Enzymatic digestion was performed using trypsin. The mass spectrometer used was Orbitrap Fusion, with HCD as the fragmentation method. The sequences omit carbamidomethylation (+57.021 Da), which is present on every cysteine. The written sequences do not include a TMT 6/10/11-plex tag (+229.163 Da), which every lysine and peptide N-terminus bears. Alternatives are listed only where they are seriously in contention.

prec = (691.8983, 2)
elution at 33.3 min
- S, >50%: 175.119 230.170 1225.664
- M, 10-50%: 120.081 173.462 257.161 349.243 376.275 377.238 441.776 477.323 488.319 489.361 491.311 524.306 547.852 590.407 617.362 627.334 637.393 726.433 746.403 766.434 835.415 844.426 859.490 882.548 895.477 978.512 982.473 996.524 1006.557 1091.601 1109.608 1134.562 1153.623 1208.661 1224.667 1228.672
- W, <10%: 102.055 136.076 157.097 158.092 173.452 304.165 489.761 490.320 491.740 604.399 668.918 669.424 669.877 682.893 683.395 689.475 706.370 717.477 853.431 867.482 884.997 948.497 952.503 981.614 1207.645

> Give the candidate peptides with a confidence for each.
FFLEETLVR
Est. probability: 99%
Close rivals: n/a

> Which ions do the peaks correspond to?
102.055 [imm(E)], 120.081 [imm(F)], 158.092 [y1-NH3], 175.119 [y1], 230.170 [whole tag], 257.161 [y2-NH3], 349.243 [a1], 377.238 [b1], 488.319 [y4], 524.306 [b2], 617.362 [y5], 637.393 [b3], 682.893 [precursor-H2O(2+)], 683.395 [precursor-H2O(2+) M+1], 746.403 [y6], 766.434 [b4], 859.490 [y7], 867.482 [a5], 895.477 [b5], 978.512 [b6-H2O], 996.524 [b6], 1006.557 [y8], 1091.601 [b7-H2O], 1109.608 [b7]
Another precursor seems to contribute: SFYPEEVSSMVLTK (3+), giving 376.275 [y1], 477.323 [y2], 590.407 [y3], 627.334 [b3], 689.475 [y4], 853.431 [b5], 982.473 [b6]